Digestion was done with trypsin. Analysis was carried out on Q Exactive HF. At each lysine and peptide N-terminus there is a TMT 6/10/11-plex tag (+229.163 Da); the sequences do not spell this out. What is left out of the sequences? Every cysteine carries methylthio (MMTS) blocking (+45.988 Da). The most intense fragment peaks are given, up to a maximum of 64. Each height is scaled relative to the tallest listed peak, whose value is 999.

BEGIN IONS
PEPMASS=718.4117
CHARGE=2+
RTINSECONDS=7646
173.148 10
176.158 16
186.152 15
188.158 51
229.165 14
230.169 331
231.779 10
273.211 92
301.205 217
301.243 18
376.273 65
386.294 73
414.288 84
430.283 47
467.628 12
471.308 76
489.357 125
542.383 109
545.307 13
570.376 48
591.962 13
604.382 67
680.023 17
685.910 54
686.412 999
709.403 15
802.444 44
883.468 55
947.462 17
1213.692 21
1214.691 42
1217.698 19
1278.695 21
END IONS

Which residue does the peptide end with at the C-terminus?
Lysine, written K.

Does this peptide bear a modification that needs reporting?
Yep: oxidation on M5.

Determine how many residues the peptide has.
The peptide has 9 residues.

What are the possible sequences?
ALGVM(+15.99)DDLK
Conf.: 99%

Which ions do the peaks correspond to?
376.273: y1; 489.357: y2; 604.382: y3; 301.205: b1; 414.288: b2; 471.308: b3; 570.376: b4; 947.462: b7; 802.444: y5-CH4SO; 883.468: b7-CH4SO; 273.211: a1; 386.294: a2; 542.383: a4; 686.412: prec-CH4SO++; 709.403: prec-H2O++; 230.169: whole tag

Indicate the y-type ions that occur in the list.
y1, y2 and y3.